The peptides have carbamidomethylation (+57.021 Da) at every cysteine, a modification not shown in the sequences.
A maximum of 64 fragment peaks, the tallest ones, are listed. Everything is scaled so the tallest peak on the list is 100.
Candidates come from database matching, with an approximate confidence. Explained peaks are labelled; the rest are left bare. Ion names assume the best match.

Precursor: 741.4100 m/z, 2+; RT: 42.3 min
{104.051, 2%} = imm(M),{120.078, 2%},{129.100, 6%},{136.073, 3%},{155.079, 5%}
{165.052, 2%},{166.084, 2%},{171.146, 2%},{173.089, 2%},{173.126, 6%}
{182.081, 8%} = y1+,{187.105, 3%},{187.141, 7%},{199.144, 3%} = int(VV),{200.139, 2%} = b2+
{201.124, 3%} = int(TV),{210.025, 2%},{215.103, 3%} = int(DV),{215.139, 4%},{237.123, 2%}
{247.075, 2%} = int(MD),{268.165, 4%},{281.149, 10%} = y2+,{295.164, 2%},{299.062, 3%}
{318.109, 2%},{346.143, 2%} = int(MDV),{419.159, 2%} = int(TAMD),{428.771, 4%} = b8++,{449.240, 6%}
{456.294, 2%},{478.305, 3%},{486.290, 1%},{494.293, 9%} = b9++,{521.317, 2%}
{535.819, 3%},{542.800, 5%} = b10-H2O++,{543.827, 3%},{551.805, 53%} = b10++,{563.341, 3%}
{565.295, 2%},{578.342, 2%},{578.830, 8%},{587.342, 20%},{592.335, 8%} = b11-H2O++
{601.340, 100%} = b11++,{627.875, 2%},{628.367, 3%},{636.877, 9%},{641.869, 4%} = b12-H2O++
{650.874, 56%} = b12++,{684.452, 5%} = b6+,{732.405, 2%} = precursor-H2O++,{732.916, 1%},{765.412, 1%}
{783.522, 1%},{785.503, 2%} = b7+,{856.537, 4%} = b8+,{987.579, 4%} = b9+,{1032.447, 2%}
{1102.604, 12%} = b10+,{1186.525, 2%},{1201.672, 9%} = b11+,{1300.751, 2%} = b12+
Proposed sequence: AKRKTVTAMDVVY
Match probability: 99%
Calculated monoisotopic mass: 1480.8072 Da; Precursor error: -1.2 ppm; Bonds covered: 8 of 12; From protein: Histone H4 (H4C1, P62805); Protein positions: 77-89; Protein's organism: Homo sapiens; Precursor neutral mass: 1480.805 Da; Cleavage: one end was not made by the enzyme

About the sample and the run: Organism of origin: Homo sapiens. Sample conditions: material: prefrontal cortex, sarkosyl-insoluble filament extract; clinical group: FTLD-TDP type C; extract: sarkosyl-insoluble, chymotrypsin digest; fraction: 1. Digestion enzyme: chymotrypsin. Measured on Q Exactive Plus (HCD).